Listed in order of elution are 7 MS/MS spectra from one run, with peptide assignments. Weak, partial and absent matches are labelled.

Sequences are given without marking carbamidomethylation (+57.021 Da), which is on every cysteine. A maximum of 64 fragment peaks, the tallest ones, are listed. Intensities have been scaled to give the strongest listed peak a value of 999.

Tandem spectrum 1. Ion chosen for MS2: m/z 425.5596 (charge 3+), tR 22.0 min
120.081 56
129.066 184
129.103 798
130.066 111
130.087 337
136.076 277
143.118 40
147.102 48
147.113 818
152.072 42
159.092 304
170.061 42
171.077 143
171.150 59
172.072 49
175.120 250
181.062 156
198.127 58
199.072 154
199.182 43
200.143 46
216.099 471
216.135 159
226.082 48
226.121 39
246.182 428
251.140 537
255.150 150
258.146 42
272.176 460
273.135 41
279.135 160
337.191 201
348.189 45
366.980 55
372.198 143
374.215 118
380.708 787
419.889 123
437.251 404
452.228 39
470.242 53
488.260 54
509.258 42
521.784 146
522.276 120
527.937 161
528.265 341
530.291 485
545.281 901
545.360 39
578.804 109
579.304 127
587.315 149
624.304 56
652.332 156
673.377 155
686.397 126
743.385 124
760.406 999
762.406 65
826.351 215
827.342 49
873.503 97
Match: TNWISKGNAQR (99%)
Bonds covered: 9 of 10
Labelled peaks:
159.092,imm. W
172.072,int(GN)
175.120,y1
199.072,b2-17
216.099,b2
216.135,int(SK)
337.191,y6^2+
372.198,y7-17^2+
374.215,y3
380.708,y7^2+
419.889,precursor-17^3+
437.251,y8^2+
488.260,y4
530.291,y9^2+
545.281,y5
578.804,y10-17^2+
579.304,y10-17^2+ M+1
587.315,y10^2+
673.377,y6
743.385,y7-17
760.406,y7

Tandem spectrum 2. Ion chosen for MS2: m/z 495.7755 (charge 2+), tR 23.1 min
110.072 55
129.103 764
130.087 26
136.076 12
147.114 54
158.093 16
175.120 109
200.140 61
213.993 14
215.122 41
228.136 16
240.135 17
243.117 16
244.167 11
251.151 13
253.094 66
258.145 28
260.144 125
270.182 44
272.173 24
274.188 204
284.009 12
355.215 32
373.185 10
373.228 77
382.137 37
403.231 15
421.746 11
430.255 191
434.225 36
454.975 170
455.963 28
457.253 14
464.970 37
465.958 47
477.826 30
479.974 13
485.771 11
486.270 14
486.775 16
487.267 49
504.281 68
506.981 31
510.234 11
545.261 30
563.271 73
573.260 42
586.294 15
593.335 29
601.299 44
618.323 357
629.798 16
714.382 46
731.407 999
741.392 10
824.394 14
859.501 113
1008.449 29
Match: MKLNTEVR (80%); alternatively MKINTEVR (20%)
Labelled peaks for the leading candidate:
158.093,y1-17
175.120,y1
200.140,int(LN-28)
228.136,int(LN)
243.117,b2-17
260.144,b2
274.188,y2
355.215,b3-18
373.228,b3
403.231,y3
421.746,y7-17^2+
430.255,y7^2+
486.270,y4-18
486.775,precursor-18^2+
487.267,b4
504.281,y4
601.299,y5-17
618.323,y5
714.382,y6-17
731.407,y6
859.501,y7

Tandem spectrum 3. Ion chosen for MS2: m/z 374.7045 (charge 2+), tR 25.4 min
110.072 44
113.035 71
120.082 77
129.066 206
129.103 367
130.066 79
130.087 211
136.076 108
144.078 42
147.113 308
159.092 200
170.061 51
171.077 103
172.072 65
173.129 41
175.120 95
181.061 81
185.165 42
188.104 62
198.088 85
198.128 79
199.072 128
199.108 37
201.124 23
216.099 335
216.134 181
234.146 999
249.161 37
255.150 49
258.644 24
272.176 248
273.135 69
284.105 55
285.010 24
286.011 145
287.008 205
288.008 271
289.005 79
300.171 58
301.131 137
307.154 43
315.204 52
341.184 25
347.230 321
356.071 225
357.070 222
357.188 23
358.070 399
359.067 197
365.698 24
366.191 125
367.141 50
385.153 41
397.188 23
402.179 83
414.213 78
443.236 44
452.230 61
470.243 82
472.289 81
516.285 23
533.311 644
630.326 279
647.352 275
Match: TNWISK (99%)
Bonds covered: 5 of 5
Labelled peaks:
129.103,y1-18
130.087,y1-17
147.113,y1
159.092,imm. W
173.129,int(IS-28)
188.104,a2
198.088,b2-18
199.072,b2-17
201.124,int(IS)
216.099,b2
216.134,y2-18
234.146,y2
258.644,y4-17^2+
272.176,int(WI-28)
273.135,int(NW-28)
300.171,int(WI)
301.131,int(NW)
347.230,y3
365.698,precursor-18^2+
366.191,precursor-17^2+
385.153,b3-17
402.179,b3
414.213,int(NWI)
516.285,y4-17
533.311,y4
630.326,y5-17
647.352,y5

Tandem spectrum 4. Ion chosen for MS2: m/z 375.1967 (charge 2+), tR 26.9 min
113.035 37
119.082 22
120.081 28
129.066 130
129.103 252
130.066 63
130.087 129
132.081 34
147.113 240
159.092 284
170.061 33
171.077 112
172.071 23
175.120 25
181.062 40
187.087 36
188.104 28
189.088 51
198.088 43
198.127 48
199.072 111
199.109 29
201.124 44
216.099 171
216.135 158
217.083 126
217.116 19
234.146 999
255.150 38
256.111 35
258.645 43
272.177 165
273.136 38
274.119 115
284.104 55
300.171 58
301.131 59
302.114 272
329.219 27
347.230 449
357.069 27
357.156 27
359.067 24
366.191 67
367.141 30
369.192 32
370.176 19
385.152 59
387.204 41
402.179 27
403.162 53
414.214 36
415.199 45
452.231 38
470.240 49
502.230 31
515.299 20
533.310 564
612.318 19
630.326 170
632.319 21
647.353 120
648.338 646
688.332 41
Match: TN(+0.98)WISK (99%)
Bonds covered: 5 of 5
Labelled peaks:
129.103,y1-18
130.087,y1-17
147.113,y1
159.092,imm. W
189.088,a2
199.072,b2-18
201.124,int(IS)
216.135,y2-18
217.083,b2
234.146,y2
258.645,y4-17^2+
272.177,int(WI-28)
274.119,int(N(+0.98)W-28)
300.171,int(WI)
302.114,int(N(+0.98)W)
329.219,y3-18
347.230,y3
366.191,precursor-18^2+
369.192,int(WIS-18)
385.152,b3-18
387.204,int(WIS)
403.162,b3
415.199,int(N(+0.98)WI)
502.230,int(N(+0.98)WIS)
515.299,y4-18
533.310,y4
630.326,y5-18
648.338,y5

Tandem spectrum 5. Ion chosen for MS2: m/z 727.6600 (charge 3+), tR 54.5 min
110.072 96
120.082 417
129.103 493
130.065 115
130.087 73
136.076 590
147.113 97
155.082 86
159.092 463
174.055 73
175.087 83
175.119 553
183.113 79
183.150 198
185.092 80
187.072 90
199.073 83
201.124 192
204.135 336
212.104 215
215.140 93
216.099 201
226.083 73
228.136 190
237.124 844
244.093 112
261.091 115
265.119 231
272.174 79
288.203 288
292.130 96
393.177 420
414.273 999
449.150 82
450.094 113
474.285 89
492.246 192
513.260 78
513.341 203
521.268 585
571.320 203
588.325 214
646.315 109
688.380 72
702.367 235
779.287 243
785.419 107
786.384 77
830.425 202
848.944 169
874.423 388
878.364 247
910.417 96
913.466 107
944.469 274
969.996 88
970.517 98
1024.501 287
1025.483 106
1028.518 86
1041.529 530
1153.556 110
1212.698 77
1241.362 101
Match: TYQVCQ(+0.98)VMEPNQNNWLR (50%); alternatively TYQVCQVMEPNQNNWLR via the M+1 peak (40%)
Labelled peaks for the leading candidate:
136.076,imm. Y
159.092,imm. W
175.119,y1
212.104,int(PN)
228.136,int(QV)
237.124,a2
261.091,int(ME)
265.119,b2
288.203,y2
292.130,int(YQ)
393.177,b3
474.285,y3
492.246,b4
521.268,y8^2+
588.325,y4
702.367,y5
830.425,y6
944.469,y7
1024.501,y8-17
1041.529,y8

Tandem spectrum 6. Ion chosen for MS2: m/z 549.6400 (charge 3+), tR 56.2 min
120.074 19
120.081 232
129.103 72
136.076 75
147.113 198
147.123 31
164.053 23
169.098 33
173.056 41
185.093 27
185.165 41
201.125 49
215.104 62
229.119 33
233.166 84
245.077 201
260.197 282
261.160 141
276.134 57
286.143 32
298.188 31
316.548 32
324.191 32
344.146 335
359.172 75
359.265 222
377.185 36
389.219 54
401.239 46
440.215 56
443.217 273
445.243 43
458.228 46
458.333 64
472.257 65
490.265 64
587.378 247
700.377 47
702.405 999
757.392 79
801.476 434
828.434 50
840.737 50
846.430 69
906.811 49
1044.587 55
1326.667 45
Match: IFQTLN(+0.98)GAVDEVVLK (99%)
Bonds covered: 10 of 14
Labelled peaks:
120.081,imm. F
129.103,y1-18
147.113,y1
173.056,int(N(+0.98)G)
201.125,int(LN(+0.98)-28)
215.104,int(VD)
229.119,int(LN(+0.98))
233.166,a2
245.077,int(DE)
260.197,y2
261.160,b2
276.134,int(FQ)
344.146,int(VDE)
359.172,int(FQT-18)
359.265,y3
377.185,int(FQT)
389.219,b3
401.239,y7^2+
443.217,int(VDEV)
458.228,int(QTLN(+0.98))
458.333,y4
472.257,b4-18
490.265,b4
587.378,y5
702.405,y6
757.392,b7-18
801.476,y7
828.434,b8-18
846.430,b8

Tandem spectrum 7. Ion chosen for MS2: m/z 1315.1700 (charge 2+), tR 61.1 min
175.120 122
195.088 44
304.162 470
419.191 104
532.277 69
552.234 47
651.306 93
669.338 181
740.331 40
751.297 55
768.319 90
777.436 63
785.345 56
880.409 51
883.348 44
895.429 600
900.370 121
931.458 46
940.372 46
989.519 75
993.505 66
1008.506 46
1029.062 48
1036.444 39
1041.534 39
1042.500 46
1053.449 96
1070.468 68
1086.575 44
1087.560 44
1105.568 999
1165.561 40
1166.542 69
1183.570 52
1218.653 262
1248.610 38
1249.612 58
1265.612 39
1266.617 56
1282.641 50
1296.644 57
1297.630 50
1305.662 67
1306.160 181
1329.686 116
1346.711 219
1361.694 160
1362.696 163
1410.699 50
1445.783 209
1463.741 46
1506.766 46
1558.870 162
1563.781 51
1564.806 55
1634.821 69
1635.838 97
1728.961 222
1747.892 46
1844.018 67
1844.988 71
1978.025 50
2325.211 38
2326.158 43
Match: LNNDDNVDGLLVQLPLPEHIDER via the M+1 peak (90%)
Bonds covered: 16 of 22
Labelled peaks:
175.120,y1
304.162,y2
419.191,y3
532.277,y4
669.338,y5
768.319,b7-17
785.345,b7
883.348,b8-17
895.429,y7
900.370,b8
940.372,b9-17
1008.506,y8
1029.062,y18^2+
1053.449,b10-17
1070.468,b10
1086.575,y19^2+
1087.560,y9-18
1105.568,y9
1165.561,b11-18
1166.542,b11-17
1183.570,b11
1218.653,y10
1249.612,y22-17^2+
1265.612,b12-17
1266.617,b12-17 M+1
1282.641,b12
1305.662,precursor-18^2+
1306.160,precursor-17^2+
1329.686,y11-17
1346.711,y11
1410.699,b13
1445.783,y12
1506.766,b14-17
1558.870,y13
1728.961,y15
1844.018,y16
2325.211,b21

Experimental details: Sample: Homo sapiens. Cleavage enzyme: trypsin. The fragments were produced by HCD.